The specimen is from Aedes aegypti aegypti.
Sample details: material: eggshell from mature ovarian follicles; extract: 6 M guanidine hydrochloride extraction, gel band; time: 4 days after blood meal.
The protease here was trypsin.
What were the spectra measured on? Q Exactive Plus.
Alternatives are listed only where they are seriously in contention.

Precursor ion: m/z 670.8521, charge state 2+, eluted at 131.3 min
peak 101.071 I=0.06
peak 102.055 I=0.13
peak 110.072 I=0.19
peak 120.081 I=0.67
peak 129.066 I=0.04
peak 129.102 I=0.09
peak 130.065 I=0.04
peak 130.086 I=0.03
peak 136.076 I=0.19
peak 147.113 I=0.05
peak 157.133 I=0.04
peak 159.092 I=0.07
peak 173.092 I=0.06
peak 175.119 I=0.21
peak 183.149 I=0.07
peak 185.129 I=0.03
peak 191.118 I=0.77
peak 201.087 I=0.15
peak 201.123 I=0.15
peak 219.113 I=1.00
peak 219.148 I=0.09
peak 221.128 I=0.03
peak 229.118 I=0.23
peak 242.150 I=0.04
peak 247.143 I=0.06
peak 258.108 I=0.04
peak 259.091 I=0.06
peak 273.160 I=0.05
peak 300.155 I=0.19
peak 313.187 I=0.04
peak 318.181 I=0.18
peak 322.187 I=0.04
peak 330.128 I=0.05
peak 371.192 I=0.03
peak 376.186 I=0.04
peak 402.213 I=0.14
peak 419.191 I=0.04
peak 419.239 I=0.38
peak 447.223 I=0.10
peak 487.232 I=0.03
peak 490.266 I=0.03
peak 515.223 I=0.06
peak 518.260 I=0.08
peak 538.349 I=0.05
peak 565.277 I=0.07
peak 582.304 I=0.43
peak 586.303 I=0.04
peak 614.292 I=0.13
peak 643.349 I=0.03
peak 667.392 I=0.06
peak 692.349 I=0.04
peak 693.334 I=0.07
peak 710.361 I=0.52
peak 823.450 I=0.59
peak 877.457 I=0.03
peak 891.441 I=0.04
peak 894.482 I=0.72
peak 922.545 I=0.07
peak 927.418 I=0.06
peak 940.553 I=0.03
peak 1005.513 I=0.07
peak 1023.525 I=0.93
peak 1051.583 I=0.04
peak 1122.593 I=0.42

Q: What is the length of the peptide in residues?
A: Residue count: 11.

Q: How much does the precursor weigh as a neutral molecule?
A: With 1.00728 as the proton mass, (m/z − 1.00728) × 2 = 1339.690 Da.

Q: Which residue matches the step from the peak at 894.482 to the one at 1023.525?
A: Taking the difference yields 129.043, in agreement with glutamate (E), residue mass 129.043.

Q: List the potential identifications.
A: AFVEALQYPFR, firm, 99%

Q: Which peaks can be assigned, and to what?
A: imm Q = 101.071 | imm E = 102.055 | imm F = 120.081 | imm Y = 136.076 | internal AL-CO = 157.133 | internal EA-CO = 173.092 | y1 = 175.119 | internal AL = 185.129 | a2 = 191.118 | internal EA = 201.087 | internal VE-CO = 201.123 | b2 = 219.113 | internal FV-CO = 219.148 | internal VE = 229.118 | internal LQ = 242.150 | internal FV = 247.143 | internal VEA = 300.155 | internal ALQ = 313.187 | b3 = 318.181 | y2 = 322.187 | internal FVE = 376.186 | y3-NH3 = 402.213 | y3 = 419.239 | b4 = 447.223 | a5 = 490.266 | b5 = 518.260 | y4-NH3 = 565.277 | y4 = 582.304 | y5-NH3 = 693.334 | y5 = 710.361 | y6 = 823.450 | y7-NH3 = 877.457 | y7 = 894.482 | y8-H2O = 1005.513 | y8 = 1023.525 | y9 = 1122.593